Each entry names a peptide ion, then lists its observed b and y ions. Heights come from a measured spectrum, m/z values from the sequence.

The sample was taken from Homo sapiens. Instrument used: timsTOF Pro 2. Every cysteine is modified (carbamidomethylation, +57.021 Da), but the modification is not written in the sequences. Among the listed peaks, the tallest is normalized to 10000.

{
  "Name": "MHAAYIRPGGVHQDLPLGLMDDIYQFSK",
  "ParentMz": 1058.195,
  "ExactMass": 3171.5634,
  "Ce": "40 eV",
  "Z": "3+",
  "peaks": [[269.11,4385,"b2+"],[381.21,6489,"y3+"],[411.18,2456,"b4+"],[509.27,3684,"y4+"],[687.33,7192,"b6+"],[763.88,8945,"y13++"],[767.37,1930,"b14++"],[823.91,9297,"b15++"],[843.43,4036,"b7+"],[928.98,4385,"b17++"],[957.49,7192,"b18++"],[1010.50,4036,"y17++"],[1014.04,3684,"b19++"],[1060.03,4036,"y18++"],[1079.56,4036,"b20++"],[1146.51,5264,"y9+"],[1153.59,4211,"b11+"],[1165.58,4385,"y21++"],[1251.12,10000,"b23++"],[1316.62,3860,"y11+"],[1381.70,5615,"y24++"],[1470.22,3684,"b26++"],[1526.76,4036,"y13+"]]
}

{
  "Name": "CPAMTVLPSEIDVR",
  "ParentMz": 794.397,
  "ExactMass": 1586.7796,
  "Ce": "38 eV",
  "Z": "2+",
  "peaks": [[274.19,6895,"y2+"],[329.13,7930,"b3+"],[389.21,10000,"y3+"],[460.17,3103,"b4+"],[561.22,5400,"b5+"],[631.34,7012,"y5+"],[660.28,2874,"b6+"],[718.37,1494,"y6+"],[773.37,6206,"b7+"],[815.43,6782,"y7+"],[928.51,4368,"y8+"],[1027.58,4482,"y9+"],[1128.63,2759,"y10+"],[1259.67,1265,"y11+"],[1330.70,3103,"y12+"]]
}

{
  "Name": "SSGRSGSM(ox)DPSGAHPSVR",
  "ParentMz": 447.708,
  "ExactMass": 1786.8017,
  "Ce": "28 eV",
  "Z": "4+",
  "peaks": [[298.17,4424,"y5++"],[333.69,3030,"y6++"],[361.22,2666,"y3+"],[388.19,606,"b4+"],[405.71,7939,"y8++"],[454.24,2546,"y9++"],[458.27,10000,"y4+"],[532.25,4546,"b6+"],[595.33,4788,"y5+"],[619.28,1394,"b7+"],[666.37,1515,"y6+"],[723.39,1879,"y7+"],[766.31,1333,"b8+"],[810.42,5698,"y8+"],[907.47,728,"y9+"]]
}

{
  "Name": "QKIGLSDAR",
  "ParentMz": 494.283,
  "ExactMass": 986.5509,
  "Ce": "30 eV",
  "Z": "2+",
  "peaks": [[246.16,3582,"y2+"],[257.16,1536,"b2+"],[361.18,472,"y3+"],[370.24,551,"b3+"],[427.27,2874,"b4+"],[448.22,3740,"y4+"],[540.35,1929,"b5+"],[561.30,1693,"y5+"],[618.32,10000,"y6+"],[731.40,4568,"y7+"],[742.41,906,"b7+"],[859.50,1142,"y8+"]]
}

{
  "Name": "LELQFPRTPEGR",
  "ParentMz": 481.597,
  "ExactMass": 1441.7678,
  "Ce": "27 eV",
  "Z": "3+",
  "peaks": [[232.14,1333,"y2+"],[243.13,8667,"b2+"],[356.22,3733,"b3+"],[361.18,3066,"y3+"],[406.72,10000,"y7++"],[458.24,8936,"y4+"],[480.26,5068,"y8++"],[493.28,2000,"b8++"],[544.29,3467,"y9++"],[559.28,6665,"y5+"],[600.83,8135,"y10++"],[631.34,3601,"b5+"],[665.35,7065,"y11++"],[812.44,5332,"y7+"]]
}

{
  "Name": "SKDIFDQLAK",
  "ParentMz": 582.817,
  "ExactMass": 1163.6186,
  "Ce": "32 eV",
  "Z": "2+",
  "peaks": [[331.16,10000,"b3+"],[331.23,6313,"y3+"],[444.25,3684,"b4+"],[459.29,3894,"y4+"],[574.32,2527,"y5+"],[591.31,1263,"b5+"],[706.34,5264,"b6+"],[721.39,6001,"y6+"],[834.47,4736,"y7+"],[947.48,1158,"b8+"],[949.50,8735,"y8+"]]
}

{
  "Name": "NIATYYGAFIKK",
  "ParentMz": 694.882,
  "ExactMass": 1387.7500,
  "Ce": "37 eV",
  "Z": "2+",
  "peaks": [[228.13,7778,"b2+"],[299.17,5396,"b3+"],[388.29,4126,"y3+"],[400.22,9521,"b4+"],[535.36,1904,"y4+"],[563.28,3650,"b5+"],[606.40,3333,"y5+"],[663.42,4443,"y6+"],[826.48,1587,"y7+"],[989.55,7778,"y8+"],[1090.59,4602,"y9+"],[1161.63,10000,"y10+"]]
}

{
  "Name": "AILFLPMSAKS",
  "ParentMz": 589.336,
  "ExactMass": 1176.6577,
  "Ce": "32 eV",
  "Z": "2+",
  "peaks": [[298.21,4224,"b3+"],[305.18,4312,"y3+"],[392.21,1810,"y4+"],[523.25,2328,"y5+"],[620.31,10000,"y6+"],[733.39,6123,"y7+"],[880.46,1035,"y8+"],[944.53,862,"b9+"],[993.54,4741,"y9+"]]
}

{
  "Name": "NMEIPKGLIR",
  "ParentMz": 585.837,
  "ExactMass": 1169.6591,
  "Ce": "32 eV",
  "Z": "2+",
  "peaks": [[246.09,2695,"b2+"],[375.13,4854,"b3+"],[458.31,3088,"y4+"],[488.22,539,"b4+"],[586.40,490,"y5+"],[683.46,10000,"y6+"],[713.37,1177,"b6+"],[796.54,3186,"y7+"],[883.47,1030,"b8+"],[925.58,1863,"y8+"]]
}